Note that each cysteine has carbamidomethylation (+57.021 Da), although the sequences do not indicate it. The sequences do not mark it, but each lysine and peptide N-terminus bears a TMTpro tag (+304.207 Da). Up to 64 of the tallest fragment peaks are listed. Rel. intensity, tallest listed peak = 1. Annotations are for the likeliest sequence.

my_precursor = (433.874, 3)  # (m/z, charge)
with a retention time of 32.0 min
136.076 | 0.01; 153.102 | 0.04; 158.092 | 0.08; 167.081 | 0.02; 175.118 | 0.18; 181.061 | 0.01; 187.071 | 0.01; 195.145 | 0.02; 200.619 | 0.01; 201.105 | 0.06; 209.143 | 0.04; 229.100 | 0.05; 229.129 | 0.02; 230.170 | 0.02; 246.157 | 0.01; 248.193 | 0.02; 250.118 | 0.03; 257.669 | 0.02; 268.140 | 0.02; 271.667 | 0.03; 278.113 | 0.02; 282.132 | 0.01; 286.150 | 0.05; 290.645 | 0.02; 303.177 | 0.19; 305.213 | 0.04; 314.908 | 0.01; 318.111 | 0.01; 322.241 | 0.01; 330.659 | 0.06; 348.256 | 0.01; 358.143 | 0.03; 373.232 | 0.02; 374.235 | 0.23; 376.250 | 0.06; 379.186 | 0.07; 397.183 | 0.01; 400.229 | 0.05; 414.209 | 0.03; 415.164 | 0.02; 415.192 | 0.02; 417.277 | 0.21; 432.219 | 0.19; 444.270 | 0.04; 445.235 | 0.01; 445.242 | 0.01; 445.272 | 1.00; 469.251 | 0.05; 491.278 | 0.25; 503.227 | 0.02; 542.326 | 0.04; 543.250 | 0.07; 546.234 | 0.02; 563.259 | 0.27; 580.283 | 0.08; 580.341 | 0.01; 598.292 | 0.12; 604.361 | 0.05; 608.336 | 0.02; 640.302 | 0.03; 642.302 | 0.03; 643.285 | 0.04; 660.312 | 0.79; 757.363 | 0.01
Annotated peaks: 175.118 = y1 | 246.157 = y2 | 303.177 = y3 | 432.219 = y4 | 563.259 = y5 | 282.132 = y5^2 | 660.312 = y6 | 330.659 = y6^2 | 757.363 = y7 | 379.186 = y7^2 | 543.250 = b2 | 640.302 = b3 | 158.092 = y1-17 | 229.129 = y2-17 | 286.150 = y3-17 | 414.209 = y4-18 | 415.192 = y4-17 | 546.234 = y5-17 | 642.302 = y6-18 | 643.285 = y6-17 | 445.272 = b2-98 | 542.326 = b3-98 | 187.071 = internal EG | 201.105 = internal PM-28 | 229.100 = internal PM | 318.111 = internal MEG | 358.143 = internal PME | 415.164 = internal PMEG | 305.213 = cleaved tag
Sequence: S[+79.9663]APPMEGAR, probability 99%
Mods: phosphorylation on S1; Elemental formula: C45[13C]7H88N13[15N]2O19PS; Calculated mass: 1298.6015 Da; Bond coverage: 7 of 8; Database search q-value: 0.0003; Taxon: Homo sapiens; Order not fixed by the main ion series: S1-A2

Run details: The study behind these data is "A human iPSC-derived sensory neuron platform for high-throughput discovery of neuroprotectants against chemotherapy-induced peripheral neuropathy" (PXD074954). Sample from Homo sapiens. Sample details: run type: fraction series; extract: Fe-NTA phosphopeptide enrichment; fraction: 7. The proteins underwent trypsin digestion. Recorded with HCD fragmentation (instrument: Orbitrap Ascend).